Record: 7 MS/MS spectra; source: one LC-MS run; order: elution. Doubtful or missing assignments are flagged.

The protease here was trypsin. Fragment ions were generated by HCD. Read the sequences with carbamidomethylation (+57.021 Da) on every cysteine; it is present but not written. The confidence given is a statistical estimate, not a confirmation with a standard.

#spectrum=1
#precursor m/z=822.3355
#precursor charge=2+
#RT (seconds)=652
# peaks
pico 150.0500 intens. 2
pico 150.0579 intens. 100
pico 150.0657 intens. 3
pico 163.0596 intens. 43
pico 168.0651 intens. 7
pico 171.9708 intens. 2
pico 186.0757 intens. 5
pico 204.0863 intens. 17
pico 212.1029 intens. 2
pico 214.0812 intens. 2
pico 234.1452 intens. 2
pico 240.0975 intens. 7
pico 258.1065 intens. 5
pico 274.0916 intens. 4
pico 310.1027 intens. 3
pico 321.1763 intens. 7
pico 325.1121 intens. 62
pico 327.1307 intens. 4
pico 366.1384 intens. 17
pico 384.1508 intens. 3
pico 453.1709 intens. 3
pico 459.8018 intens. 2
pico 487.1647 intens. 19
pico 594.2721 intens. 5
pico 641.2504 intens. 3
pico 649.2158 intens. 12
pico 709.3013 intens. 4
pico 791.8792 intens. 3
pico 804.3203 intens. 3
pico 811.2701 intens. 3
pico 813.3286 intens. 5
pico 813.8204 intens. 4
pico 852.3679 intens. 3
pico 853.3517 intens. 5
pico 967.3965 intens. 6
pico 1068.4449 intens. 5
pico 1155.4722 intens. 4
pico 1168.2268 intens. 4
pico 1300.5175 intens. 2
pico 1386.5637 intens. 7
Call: EQSGSSTNGSN(deam)GSESSK (98%)
Elemental formula: C60H98N20O34 | Monoisotopic mass: 1642.6554 Da | Precursor mass error: +0.6 ppm | Bonds covered: 9 of 16 | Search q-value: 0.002 | Measured neutral mass: 1642.656 Da | Order not fixed by the main ion series: E1-Q2, S3-S5, G9-S10, G12-E14, S16-K17
Fragment annotation: 234.1452 (y2), 240.0975 (b2-H2O), 258.1065 (b2), 321.1763 (y3), 327.1307 (b3-H2O), 384.1508 (b4-H2O), 594.2721 (y6), 709.3013 (y7), 813.3286 (parent-H2O^2), 813.8204 (parent-NH3^2), 853.3517 (y9), 967.3965 (y10), 1068.4449 (y11), 1155.4722 (y12), 1386.5637 (y15)

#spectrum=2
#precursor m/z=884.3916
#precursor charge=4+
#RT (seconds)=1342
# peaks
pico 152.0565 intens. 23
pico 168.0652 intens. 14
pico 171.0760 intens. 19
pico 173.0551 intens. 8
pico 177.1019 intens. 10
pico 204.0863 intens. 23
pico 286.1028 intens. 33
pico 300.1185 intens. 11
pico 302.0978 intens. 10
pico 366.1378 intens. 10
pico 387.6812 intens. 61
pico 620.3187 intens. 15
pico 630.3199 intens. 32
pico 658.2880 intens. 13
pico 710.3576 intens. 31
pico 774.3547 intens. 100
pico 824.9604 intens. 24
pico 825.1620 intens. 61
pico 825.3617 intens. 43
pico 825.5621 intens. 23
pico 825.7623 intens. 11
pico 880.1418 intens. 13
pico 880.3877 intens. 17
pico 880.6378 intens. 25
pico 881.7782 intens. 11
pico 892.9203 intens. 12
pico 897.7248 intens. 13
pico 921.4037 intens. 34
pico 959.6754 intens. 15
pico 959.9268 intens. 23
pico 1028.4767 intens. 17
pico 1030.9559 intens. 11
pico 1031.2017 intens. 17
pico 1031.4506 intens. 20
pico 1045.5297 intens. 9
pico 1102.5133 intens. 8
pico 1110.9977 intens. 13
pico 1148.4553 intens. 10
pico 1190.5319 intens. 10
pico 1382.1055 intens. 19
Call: not identified
Measured neutral mass: 3533.537 Da

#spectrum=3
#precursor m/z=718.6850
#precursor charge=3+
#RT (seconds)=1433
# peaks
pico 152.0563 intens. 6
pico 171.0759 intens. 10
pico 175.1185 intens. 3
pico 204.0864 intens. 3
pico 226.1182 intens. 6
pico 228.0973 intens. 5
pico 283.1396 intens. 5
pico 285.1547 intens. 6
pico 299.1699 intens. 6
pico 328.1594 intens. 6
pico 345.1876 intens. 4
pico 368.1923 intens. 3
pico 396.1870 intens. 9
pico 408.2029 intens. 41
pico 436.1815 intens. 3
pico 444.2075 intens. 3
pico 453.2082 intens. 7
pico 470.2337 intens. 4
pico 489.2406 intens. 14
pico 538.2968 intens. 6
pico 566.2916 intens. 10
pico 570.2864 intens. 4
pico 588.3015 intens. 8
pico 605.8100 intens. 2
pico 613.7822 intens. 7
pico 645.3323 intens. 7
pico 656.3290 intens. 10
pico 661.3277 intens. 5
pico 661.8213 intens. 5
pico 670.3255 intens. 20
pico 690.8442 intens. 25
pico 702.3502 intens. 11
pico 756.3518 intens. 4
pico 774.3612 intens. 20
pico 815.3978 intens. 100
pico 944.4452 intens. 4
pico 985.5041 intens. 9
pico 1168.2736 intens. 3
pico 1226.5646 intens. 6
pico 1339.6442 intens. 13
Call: none found
Measured neutral mass: 2153.033 Da

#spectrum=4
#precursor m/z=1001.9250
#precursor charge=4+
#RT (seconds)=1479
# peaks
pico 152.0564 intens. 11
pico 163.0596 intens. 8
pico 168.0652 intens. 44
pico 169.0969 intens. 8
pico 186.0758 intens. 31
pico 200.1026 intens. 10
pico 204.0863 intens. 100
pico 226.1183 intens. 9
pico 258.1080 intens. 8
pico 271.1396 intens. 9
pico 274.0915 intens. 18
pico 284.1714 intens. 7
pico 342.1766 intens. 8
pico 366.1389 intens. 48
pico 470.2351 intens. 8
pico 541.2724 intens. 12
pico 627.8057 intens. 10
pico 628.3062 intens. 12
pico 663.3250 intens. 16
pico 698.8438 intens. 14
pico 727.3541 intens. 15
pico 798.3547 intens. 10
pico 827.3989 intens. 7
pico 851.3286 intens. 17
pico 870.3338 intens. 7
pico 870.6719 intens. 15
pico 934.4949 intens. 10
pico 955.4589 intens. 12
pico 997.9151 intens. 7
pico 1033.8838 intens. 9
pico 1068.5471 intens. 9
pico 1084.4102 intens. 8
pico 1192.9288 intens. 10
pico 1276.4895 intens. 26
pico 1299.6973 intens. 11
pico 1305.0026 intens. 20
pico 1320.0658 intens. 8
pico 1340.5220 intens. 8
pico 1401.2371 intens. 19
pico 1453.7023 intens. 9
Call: AAAGAQASQAQLGEAAGPASETPAGTES(ph)PHSSAS(ph)PCQEHK (45%) or AAAGAQASQAQLGEAAGPASETPAGTESPHSS(ph)AS(ph)PCQEHK (10%) or AAAGAQASQAQLGEAAGPASETPAGTESPHS(ph)SAS(ph)PCQEHK (10%) or AAAGAQASQAQLGEAAGPASETPAGTES(ph)PHSS(ph)ASPCQEHK (5%)
The fragments leave the site open.
Measured neutral mass: 4003.671 Da
Fragment annotation for the first candidate: 200.1026 (internal-AAG), 226.1183 (internal-AGP), 258.1080 (internal-GEA), 271.1396 (b4), 284.1714 (y2), 342.1766 (b5), 470.2351 (b6), 541.2724 (b7), 628.3062 (b8), 798.3547 (y6), 827.3989 (b10), 851.3286 (y23^3), 870.3338 (y24^3), 870.6719 (y24^3 isotope), 955.4589 (b11), 1033.8838 (y18^2), 1068.5471 (b12), 1084.4102 (y19^2), 1276.4895 (y23^2), 1305.0026 (y24^2), 1340.5220 (y25^2), 1453.7023 (b17)

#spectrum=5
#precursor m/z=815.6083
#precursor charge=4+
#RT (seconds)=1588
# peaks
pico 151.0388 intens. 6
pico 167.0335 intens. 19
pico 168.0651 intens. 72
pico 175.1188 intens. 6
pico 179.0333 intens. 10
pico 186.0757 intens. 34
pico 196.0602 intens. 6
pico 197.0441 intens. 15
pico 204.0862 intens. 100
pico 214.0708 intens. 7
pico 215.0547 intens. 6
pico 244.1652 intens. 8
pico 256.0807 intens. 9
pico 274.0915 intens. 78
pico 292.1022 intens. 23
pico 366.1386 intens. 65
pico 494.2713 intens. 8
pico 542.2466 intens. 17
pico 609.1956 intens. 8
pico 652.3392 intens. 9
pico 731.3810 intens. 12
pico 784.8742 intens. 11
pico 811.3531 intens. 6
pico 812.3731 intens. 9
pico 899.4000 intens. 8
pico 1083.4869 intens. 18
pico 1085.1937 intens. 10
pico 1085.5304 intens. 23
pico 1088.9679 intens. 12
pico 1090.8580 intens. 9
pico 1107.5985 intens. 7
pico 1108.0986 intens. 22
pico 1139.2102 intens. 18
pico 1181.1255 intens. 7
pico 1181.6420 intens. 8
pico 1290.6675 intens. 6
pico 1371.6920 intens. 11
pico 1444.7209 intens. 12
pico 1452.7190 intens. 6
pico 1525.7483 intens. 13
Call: GPP(ox)GHLGVP(ox)GPQGP(ox)SGQP(ox)GYCDPSSCSAYGVR (15%) or GPP(ox)GHLGVP(ox)GP(ox)QGPSGQP(ox)GYCDPSSCSAYGVR (15%)
The fragments leave the site open.
Measured neutral mass: 3258.404 Da
Fragment annotation for the first candidate: 175.1188 (y1), 494.2713 (y4), 542.2466 (y10^2), 652.3392 (y6), 731.3810 (b8), 784.8742 (b17^2), 811.3531 (parent-NH3^4), 812.3731 (y7), 899.4000 (y8), 1083.4869 (y10), 1088.9679 (b22^2)

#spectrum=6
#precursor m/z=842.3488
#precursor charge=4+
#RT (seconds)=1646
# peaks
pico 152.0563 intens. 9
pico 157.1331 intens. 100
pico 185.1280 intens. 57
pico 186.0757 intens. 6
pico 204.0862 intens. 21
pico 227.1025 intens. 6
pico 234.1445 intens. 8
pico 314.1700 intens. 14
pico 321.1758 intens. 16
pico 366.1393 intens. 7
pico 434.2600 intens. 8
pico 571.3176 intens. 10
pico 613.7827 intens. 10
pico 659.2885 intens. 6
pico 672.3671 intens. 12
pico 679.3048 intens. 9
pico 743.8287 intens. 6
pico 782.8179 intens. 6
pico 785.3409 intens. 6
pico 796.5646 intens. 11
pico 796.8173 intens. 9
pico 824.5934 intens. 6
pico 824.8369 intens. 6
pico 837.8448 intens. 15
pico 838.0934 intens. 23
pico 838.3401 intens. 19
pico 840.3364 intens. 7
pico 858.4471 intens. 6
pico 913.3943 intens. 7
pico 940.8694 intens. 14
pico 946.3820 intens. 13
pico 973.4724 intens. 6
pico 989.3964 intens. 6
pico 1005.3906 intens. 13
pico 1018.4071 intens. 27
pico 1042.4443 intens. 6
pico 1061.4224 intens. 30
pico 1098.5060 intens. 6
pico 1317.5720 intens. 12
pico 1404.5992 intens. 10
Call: ALESEGRPEEQMESDNCSGGDDDWTHLSSK (99%)
Elemental formula: C134H204N40O58S2 | Monoisotopic mass: 3365.3685 Da | Precursor mass error: -0.7 ppm | Bonds covered: 19 of 29 | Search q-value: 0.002 | Measured neutral mass: 3365.366 Da | Order not fixed by the main ion series: G6-E10, S14-N16, G19-D22, S29-K30
Fragment annotation: 157.1331 (a2), 185.1280 (b2), 227.1025 (internal-PE), 234.1445 (y2), 314.1700 (b3), 321.1758 (y3), 434.2600 (y4), 571.3176 (y5), 613.7827 (b11^2), 659.2885 (y12^2), 672.3671 (y6), 679.3048 (b12^2), 743.8287 (b13^2), 782.8179 (y14^2), 824.5934 (y29^4), 824.8369 (y29^4 isotope), 837.8448 (parent-H2O^4), 838.0934 (parent-NH3^4), 838.3401 (parent-NH3^4 isotope), 858.4471 (y7), 940.8694 (y17^2), 946.3820 (y25^3), 973.4724 (y8), 989.3964 (y26^3), 1005.3906 (y18^2), 1018.4071 (y27^3), 1061.4224 (y28^3), 1098.5060 (b10), 1317.5720 (y12), 1404.5992 (y13)

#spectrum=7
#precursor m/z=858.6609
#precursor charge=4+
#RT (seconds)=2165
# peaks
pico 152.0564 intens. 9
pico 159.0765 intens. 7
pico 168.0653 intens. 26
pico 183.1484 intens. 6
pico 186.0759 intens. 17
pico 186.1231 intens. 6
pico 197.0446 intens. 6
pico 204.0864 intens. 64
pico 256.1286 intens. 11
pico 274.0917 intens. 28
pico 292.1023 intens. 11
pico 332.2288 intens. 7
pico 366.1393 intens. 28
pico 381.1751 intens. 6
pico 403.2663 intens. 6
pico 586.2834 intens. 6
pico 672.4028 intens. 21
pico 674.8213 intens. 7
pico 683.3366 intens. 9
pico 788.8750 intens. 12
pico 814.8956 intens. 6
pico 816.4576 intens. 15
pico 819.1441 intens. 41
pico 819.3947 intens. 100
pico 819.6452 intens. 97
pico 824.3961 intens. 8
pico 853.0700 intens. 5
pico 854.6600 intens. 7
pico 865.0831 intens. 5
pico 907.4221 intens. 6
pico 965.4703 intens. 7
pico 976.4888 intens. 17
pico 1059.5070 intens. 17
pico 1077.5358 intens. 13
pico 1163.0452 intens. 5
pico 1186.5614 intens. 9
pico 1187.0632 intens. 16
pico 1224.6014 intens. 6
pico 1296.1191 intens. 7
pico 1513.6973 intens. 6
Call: TGPPADSSKPIGPDDAIDALSSDFTCGSPTAAGKK (90%)
Elemental formula: C145H231N39O55S | Monoisotopic mass: 3430.6198 Da | Precursor mass error: -1.6 ppm | Bonds covered: 11 of 34 | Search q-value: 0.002 | Measured neutral mass: 3430.614 Da | Order not fixed by the main ion series: T1-G2, P4-K9, P10-L20, S21-D23, G27-S28, P29-A31, G33-K35
Fragment annotation: 159.0765 (b2), 256.1286 (b3), 332.2288 (y3), 403.2663 (y4), 672.4028 (y7), 816.4576 (y9), 819.1441 (y33^4), 819.3947 (y33^4 isotope), 819.6452 (y33^4 2nd isotope), 976.4888 (y10), 1059.5070 (y32^3), 1077.5358 (y11), 1224.6014 (y12), 1296.1191 (y26^2), 1513.6973 (y15)